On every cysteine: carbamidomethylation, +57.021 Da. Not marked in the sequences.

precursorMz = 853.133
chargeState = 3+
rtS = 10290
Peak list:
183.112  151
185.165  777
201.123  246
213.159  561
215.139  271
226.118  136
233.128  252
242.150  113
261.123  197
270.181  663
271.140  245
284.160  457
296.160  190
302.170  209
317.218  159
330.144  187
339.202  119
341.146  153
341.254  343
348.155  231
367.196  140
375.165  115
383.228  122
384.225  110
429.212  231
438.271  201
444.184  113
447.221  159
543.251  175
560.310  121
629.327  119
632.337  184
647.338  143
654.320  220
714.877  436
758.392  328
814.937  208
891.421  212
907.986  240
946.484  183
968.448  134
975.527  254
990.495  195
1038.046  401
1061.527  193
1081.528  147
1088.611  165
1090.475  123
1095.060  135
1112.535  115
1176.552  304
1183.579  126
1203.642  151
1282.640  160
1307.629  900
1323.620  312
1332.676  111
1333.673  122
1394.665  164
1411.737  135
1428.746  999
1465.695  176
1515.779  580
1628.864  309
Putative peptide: LVGVNPYSVLSPQDITNKWEAVK (prob. 0.90)
Molecular formula: C117H185N29O35
Share of listed intensity explained: 58%
Protein match: Actinin alpha 3b (actn3b, Q8AX99)
Protein's organism: Danio rerio
Neutral mass: 2556.377 Da
Fragment ions: 183.112 is int LS-H2O | 185.165 is a2 | 201.123 is int LS | 213.159 is b2 | 215.139 is int IT | 226.118 is int PQ | 233.128 is int PY-CO | 261.123 is int PY | 270.181 is b3 | 271.140 is int GVN | 317.218 is y3 | 330.144 is int PYS-H2O | 341.146 is int PQD | 348.155 is int PYS | 375.165 is int NPY | 447.221 is int PYSV | 560.310 is int PYSVL | 632.337 is y5 | 647.338 is int PYSVLS | 714.877 is y12²⁺ | 758.392 is y13²⁺ | 814.937 is y14²⁺ | 907.986 is y16²⁺ | 975.527 is y8 | 1038.046 is y18²⁺ | 1088.611 is y9 | 1095.060 is y19²⁺ | 1203.642 is y10 | 1428.746 is y12 | 1515.779 is y13 | 1628.864 is y14

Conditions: This one is from Danio rerio. Recorded for this sample: material: whole brain homogenate. Digestion: trypsin. Spectra were acquired on Q Exactive.